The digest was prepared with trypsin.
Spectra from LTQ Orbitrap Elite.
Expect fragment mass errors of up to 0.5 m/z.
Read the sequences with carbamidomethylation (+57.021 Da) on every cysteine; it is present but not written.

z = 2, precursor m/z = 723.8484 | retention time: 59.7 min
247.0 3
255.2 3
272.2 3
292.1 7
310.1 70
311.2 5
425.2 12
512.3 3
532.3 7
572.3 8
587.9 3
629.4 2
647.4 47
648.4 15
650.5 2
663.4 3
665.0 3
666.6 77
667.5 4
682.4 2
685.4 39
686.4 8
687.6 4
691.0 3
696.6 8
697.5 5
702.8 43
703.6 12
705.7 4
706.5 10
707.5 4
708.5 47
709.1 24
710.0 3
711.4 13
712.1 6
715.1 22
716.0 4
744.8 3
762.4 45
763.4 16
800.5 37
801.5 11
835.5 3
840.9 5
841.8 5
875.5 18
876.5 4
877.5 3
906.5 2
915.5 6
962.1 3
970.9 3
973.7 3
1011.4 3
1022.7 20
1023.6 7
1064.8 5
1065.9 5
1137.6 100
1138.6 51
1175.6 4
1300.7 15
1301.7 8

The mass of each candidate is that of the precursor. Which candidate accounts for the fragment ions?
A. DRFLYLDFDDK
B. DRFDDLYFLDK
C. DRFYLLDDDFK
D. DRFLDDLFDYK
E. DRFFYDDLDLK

D (DRFLDDLFDYK).

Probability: 99%
Fragment matches:
255.2  b2-NH3
272.2  b2
310.1  y2
425.2  y3
532.3  b4
572.3  y4
629.4  b5-H2O
647.4  b5
648.4  b5 13C
666.6  y10(2+)
685.4  y5
686.4  y5 13C
715.1  parent-H2O(2+)
762.4  b6
763.4  b6 13C
800.5  y6
801.5  y6 13C
875.5  b7
876.5  b7 13C
915.5  y7
1022.7  b8
1023.6  b8 13C
1137.6  b9
1138.6  b9 13C
1175.6  y9
1300.7  b10
1301.7  b10 13C